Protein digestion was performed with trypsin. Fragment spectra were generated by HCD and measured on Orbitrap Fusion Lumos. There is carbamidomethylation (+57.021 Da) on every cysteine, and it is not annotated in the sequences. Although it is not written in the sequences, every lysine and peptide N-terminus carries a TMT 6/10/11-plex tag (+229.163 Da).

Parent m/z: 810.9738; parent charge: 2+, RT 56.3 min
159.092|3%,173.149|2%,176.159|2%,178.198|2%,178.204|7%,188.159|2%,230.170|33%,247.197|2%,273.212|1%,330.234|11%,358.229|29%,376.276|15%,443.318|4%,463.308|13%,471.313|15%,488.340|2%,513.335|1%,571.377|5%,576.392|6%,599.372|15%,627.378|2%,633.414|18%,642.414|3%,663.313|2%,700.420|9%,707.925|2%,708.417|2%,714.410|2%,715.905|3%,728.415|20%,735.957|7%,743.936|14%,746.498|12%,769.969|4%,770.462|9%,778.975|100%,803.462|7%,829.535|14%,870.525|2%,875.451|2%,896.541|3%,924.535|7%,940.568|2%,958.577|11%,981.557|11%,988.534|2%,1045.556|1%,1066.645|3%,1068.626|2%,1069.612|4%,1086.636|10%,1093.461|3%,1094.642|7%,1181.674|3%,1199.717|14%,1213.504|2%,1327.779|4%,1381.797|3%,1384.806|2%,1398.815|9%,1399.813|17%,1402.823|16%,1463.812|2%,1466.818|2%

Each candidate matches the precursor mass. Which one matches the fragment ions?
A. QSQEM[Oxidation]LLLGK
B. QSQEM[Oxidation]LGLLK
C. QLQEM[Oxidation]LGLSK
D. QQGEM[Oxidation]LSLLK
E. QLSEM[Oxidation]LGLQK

Result: C, QLQEM[Oxidation]LGLSK.

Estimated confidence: confident
Fragment matches: 376.276 y1, 463.308 y2, 576.392 y3, 633.414 y4, 746.498 y5, 358.229 b1, 471.313 b2, 599.372 b3, 728.415 b4, 875.451 b5, 988.534 b6, 1045.556 b7, 829.535 y6-CH4SO, 958.577 y7-CH4SO, 1086.636 y8-CH4SO, 1199.717 y9-CH4SO, 924.535 b6-CH4SO, 981.557 b7-CH4SO, 1094.642 b8-CH4SO, 1181.674 b9-CH4SO, 330.234 a1, 443.318 a2, 571.377 a3, 700.420 a4, 778.975 parent-CH4SO²⁺, 230.170 intact tag